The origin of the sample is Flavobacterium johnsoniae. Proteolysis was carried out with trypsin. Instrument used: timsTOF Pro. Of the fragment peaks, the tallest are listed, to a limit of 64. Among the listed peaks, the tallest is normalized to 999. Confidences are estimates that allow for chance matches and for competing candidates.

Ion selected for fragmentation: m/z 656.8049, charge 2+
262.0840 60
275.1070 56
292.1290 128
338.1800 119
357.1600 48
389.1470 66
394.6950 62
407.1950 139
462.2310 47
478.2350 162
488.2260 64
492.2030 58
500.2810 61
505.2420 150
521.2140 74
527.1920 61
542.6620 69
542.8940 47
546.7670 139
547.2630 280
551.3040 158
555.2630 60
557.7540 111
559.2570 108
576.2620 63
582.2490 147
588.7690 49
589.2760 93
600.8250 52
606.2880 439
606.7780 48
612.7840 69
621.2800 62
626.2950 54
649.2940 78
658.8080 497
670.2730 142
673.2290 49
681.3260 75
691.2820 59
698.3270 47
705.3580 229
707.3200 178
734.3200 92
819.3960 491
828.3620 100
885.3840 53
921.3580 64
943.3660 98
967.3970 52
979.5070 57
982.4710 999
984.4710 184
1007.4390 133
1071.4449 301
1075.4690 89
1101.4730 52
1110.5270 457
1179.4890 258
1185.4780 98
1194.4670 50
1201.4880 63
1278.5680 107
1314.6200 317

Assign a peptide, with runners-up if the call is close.
AMQYNVQAMEK
Certainty: 0.99
Other possibilities: none

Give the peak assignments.
QY internal at 292.1290; y(3) at 407.1950; y(4) at 478.2350; QYNV internal at 505.2420; y(9)-H2O++ at 546.7670; y(9)-NH3++ at 547.2630; y(5)-NH3 at 589.2760; y(5) at 606.2880; y(10)-NH3++ at 612.7840; y(10)++ at 621.2800; y(6) at 705.3580; b(6) at 707.3200; y(7) at 819.3960; y(8) at 982.4710; y(9) at 1110.5270